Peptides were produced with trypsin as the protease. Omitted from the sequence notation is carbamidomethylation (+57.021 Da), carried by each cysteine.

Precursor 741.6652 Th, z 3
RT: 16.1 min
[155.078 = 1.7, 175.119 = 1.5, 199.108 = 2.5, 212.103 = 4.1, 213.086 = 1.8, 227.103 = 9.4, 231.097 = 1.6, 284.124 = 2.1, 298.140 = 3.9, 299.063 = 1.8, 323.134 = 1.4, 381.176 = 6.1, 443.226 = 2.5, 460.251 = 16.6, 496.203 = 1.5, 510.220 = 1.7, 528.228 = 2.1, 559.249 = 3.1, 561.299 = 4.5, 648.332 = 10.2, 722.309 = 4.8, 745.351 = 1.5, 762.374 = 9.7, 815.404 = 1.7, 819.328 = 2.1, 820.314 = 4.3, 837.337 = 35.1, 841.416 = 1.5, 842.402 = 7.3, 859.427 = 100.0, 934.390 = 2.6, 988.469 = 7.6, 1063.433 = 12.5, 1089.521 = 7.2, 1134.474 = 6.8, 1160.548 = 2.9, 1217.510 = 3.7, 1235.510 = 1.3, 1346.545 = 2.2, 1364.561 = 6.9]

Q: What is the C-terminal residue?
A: Residue: arginine (R).

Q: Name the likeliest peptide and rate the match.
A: KNNSDYDPEATEPNSTPSTR (confident, 99%)

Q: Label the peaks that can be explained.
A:
ion	m/z
y(1)	175.119
int. TP	199.108
int. PN	212.103
int. DP	213.086
int. PE	227.103
int. TE	231.097
int. PEA	298.140
y(4)-NH3	443.226
y(4)	460.251
int. PEATE	528.228
b(5)	559.249
y(5)	561.299
y(6)	648.332
b(6)	722.309
y(7)-NH3	745.351
y(7)	762.374
b(7)-H2O	819.328
b(7)-NH3	820.314
b(7)	837.337
y(8)-H2O	841.416
y(8)-NH3	842.402
y(8)	859.427
b(8)	934.390
y(9)	988.469
b(9)	1063.433
y(10)	1089.521
b(10)	1134.474
y(11)	1160.548
b(11)-H2O	1217.510
b(11)	1235.510
b(12)-H2O	1346.545
b(12)	1364.561

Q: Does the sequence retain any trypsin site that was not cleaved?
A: 1 found, after K1.

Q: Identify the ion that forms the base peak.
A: m/z 859.427 is due to y(8), that is, the last 8 residues (PNSTPSTR), charge 1+.

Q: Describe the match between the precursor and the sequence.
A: Using the theoretical m/z of 741.6647, one obtains an error of +0.6 ppm.